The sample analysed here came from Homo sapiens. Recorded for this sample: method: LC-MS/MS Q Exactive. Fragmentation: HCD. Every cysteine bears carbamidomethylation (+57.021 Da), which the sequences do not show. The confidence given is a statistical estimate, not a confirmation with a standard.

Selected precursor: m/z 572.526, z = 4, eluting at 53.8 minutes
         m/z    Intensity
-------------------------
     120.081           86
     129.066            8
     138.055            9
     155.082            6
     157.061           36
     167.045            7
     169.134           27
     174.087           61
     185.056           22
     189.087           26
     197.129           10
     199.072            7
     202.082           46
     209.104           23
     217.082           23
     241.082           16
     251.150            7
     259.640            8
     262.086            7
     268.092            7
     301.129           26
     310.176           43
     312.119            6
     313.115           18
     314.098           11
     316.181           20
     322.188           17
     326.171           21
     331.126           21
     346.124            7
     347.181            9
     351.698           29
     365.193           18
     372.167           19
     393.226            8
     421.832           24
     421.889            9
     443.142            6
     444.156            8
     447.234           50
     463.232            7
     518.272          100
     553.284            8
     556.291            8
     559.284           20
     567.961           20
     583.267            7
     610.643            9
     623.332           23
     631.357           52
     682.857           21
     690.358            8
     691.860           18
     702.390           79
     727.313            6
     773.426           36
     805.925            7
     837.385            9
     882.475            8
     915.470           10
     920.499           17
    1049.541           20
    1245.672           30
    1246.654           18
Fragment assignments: 120.08 = imm. F, 169.13 = internal PV-CO, 174.09 = a2, 185.06 = b2-NH3, 189.09 = internal SE-CO, 197.13 = internal PV, 199.07 = internal SE-H2O, 202.08 = b2, 209.10 = internal AH, 217.08 = internal SE, 251.15 = internal LH, 259.64 = y4²⁺, 262.09 = internal M[+15.9949]N, 301.13 = internal HY, 310.18 = y2, 313.12 = b3-H2O, 314.10 = b3-NH3, 316.18 = y5²⁺, 322.19 = internal LAH, 326.17 = internal PVE, 331.13 = b3, 346.12 = internal SEE, 351.70 = y6²⁺, 365.19 = internal NLH, 372.17 = internal AHY, 393.23 = internal ALAH, 443.14 = b4-NH3, 447.23 = y3, 463.23 = internal HPVE, 518.27 = y4, 623.33 = y11²⁺, 631.36 = y5, 682.86 = y12-H2O²⁺, 691.86 = y12²⁺, 702.39 = y6, 773.43 = y7, 920.50 = y8, 1049.54 = y9, 1245.67 = y11
Rank 1: NSEEAM[+15.9949]NLHPVEFAALAHYK - 0.99
Mods: oxidation on M6; Formula: C101H151N27O32S; Monoisotopic mass: 2286.0739 Da; Share of listed intensity explained: 79%; Bonds covered: 12 of 19; Order not fixed by the main ion series: N1-S2, E4-L8, P10-V11, Y19-K20